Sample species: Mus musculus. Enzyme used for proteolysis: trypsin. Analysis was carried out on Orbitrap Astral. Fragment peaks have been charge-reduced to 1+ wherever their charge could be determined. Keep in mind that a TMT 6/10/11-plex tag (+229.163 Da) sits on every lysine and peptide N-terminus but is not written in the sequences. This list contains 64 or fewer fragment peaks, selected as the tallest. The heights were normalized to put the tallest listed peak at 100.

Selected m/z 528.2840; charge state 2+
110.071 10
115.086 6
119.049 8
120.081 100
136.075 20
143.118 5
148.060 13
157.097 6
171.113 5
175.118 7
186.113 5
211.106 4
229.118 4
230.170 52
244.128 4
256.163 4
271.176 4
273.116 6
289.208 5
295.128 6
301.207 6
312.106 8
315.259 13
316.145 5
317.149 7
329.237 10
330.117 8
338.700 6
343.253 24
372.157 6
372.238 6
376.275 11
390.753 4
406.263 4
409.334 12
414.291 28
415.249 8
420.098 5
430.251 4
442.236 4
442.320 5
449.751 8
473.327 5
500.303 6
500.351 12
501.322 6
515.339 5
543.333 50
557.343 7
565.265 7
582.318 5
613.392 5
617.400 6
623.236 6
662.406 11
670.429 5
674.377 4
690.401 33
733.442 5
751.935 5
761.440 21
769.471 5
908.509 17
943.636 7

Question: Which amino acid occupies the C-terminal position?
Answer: Residue: glutamate (E).

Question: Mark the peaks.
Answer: y1 at 148.06, y2 at 295.13, b1 at 343.25, b2 at 414.29, b3 at 543.33, b4 at 690.40, b5 at 761.44, b6 at 908.51, a1 at 315.26, a3 at 515.34, a4 at 662.41, a5 at 733.44, imm F at 120.08, tag ion at 230.17

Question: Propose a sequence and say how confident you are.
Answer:
1. IAEFAFE (high)